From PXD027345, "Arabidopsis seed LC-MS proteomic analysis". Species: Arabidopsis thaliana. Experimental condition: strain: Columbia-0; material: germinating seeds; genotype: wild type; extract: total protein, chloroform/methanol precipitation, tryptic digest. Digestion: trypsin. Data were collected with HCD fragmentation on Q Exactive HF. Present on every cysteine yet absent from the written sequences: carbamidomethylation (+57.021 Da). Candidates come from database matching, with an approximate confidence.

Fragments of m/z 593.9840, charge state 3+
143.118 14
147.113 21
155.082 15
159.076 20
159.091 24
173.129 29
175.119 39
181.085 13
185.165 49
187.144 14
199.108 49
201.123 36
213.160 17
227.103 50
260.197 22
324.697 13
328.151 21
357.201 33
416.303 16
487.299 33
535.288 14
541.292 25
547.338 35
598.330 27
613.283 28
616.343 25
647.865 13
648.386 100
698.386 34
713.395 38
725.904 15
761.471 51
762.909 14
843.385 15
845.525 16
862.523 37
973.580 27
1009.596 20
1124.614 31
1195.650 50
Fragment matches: {"648.386": "y5", "761.471": "y6", "1195.650": "y10", "227.103": "int. PE", "199.108": "int. PE-CO", "175.119": "y1", "862.523": "y7", "201.123": "int. TV", "547.338": "y4", "698.386": "y12 2+", "1124.614": "y9", "173.129": "int. TV-CO", "613.283": "int. PETVAD", "598.330": "y10 2+", "541.292": "y14 3+", "328.151": "int. PET", "1009.596": "y8", "159.076": "b2", "762.909": "y13 2+", "324.697": "y5 2+", "647.865": "y11 2+"}
Peptide candidates: {"ASPETVADFTLTMLKR": 0.99}
Formula: C78H130N20O25S
Monoisotopic mass: 1778.9237 Da
Share of listed intensity explained: 63%
Bond coverage: 12 of 15
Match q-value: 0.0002
Precursor neutral mass: 1778.930 Da
Residues the ladder does not order: A1-S2, M13-K15